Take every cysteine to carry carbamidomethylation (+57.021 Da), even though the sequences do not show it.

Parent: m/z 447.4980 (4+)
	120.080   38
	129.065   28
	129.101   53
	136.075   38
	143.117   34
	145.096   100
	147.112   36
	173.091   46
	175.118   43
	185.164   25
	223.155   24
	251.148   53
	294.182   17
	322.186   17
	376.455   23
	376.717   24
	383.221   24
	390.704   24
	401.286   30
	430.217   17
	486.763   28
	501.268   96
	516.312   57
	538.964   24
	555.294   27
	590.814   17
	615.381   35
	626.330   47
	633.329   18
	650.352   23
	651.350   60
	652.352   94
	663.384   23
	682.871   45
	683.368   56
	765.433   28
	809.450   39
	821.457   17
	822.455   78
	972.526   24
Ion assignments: a2 (145.096) | y13 3+ (501.268) | y4 (516.312) | y12 2+ M+1 (683.368) | LH internal (251.148) | y11 2+ (626.330) | b2 (173.091) | y12 2+ (682.871) | y1 (175.118) | y7 (809.450) | imm. Y (136.075) | y5 (615.381) | y3 (401.286) | y8 2+ (486.763) | y9 2+ (555.294) | LH-CO internal (223.155) | y6 2+ (376.717) | y8 (972.526) | y14 3+ (538.964) | ALH internal (322.186) | y10 2+ (590.814)
Likeliest peptide: TALHLAAHYGHVDIIR
Chance of being right: 99%
Also possible: none
Mods: none
Calculated monoisotopic mass: 1785.9638 Da
Mass error: -0.5 ppm
Bonds covered: 13 of 15
Order taken from the database: T1-A2

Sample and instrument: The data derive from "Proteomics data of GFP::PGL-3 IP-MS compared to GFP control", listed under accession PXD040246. Species of origin: Caenorhabditis elegans. Recorded for this sample: material: embryos; treatment: heat stress (26 °C); extract: GFP-Trap immunoprecipitation. The digest was prepared with trypsin. Spectra were recorded on Orbitrap Exploris 480 using HCD fragmentation.